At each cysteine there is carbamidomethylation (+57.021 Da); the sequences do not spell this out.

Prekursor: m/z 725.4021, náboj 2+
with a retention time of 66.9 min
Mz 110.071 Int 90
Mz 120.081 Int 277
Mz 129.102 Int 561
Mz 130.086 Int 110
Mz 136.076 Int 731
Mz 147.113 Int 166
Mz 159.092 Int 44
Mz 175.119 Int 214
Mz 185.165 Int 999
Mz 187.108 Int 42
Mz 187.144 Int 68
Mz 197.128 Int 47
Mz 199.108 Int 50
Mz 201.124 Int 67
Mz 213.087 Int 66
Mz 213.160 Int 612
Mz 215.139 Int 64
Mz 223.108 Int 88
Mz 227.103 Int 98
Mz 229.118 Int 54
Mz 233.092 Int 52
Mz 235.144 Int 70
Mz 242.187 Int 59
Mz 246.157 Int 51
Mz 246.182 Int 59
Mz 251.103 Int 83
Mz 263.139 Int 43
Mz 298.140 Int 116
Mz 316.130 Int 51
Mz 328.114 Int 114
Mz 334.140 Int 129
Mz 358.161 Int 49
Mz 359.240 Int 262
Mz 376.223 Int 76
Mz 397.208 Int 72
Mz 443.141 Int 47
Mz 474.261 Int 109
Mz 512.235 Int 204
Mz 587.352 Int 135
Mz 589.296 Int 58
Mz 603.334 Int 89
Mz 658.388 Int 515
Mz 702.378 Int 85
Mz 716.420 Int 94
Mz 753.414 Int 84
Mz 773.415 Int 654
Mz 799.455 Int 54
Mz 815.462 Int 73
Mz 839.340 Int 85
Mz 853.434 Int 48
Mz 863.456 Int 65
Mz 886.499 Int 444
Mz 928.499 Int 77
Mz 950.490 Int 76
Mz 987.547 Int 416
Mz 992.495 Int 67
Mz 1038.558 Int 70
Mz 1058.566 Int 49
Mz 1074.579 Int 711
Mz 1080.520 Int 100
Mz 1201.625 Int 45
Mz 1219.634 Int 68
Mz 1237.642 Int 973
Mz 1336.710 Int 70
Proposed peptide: IVYSTLDALDLAR [confident, 99%]
PTMs: none | Formula: C65H108N16O21 | Precursor mass error: +1.5 ppm | Matched intensity: 68% | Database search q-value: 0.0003
Identified fragments:
136.076: immonium Y
175.119: y1+
185.165: a2+
187.144: internal TL-CO
197.128: internal TL-H2O
201.124: internal LD-CO
213.160: b2+
215.139: internal TL
223.108: internal YS-CO
229.118: internal LD
233.092: internal YS-H2O
235.144: internal VY-CO
246.157: y2+
251.103: internal YS
263.139: internal VY
359.240: y3+
376.223: b3+
587.352: y5+
658.388: y6+
773.415: y7+
863.456: b8+
886.499: y8+
987.547: y9+
1074.579: y10+
1219.634: y11-H2O+
1237.642: y11+
1336.710: y12+
Likely also present: IKPEAVDPDDVEM(+15.99)LEDLVK/3 at m/z 724.36, with y1+ 147.113, b2+ 242.187, y2+ 246.182, y5+ 603.334, y6+ 716.420, b7+ 753.414, y8+ 992.495, b10+ 1080.520

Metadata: Peptides were produced with trypsin as the protease. Tandem mass spectra were obtained on Orbitrap Exploris 480 by means of HCD fragmentation.